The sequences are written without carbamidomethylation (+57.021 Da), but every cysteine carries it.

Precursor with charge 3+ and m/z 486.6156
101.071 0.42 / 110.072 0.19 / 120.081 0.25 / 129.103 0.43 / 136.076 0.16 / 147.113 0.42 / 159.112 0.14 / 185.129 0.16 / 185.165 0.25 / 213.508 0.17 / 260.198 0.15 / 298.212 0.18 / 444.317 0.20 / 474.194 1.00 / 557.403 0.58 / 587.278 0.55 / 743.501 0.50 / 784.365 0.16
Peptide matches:
- SRDDLQSVIALLK (prob. 0.99)
Calculated mass: 1456.8249 Da
Mass error: +0.0 ppm
Matched intensity: 78%
Bond coverage: 7 of 12
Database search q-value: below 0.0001
Protein: YajQ family cyclic di-GMP-binding protein (NMQ05_14680, A0ACD4B4C5)
Residues: 136-148
Measured neutral mass: 1456.825 Da
Order not fixed by the main ion series: S1-D4, S7-V8, A10-L11
Peak assignments:
  101.071 imm Q
  129.103 y1-H2O
  147.113 y1
  185.129 internal-IA
  260.198 y2
  298.212 internal-IAL
  444.317 y4
  474.194 b4
  557.403 y5
  587.278 b5
  743.501 y7

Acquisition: The sample derives from Microbacterium sp. The sample: strain: HG3. Proteolysis was carried out with trypsin. Acquired on Q Exactive HF.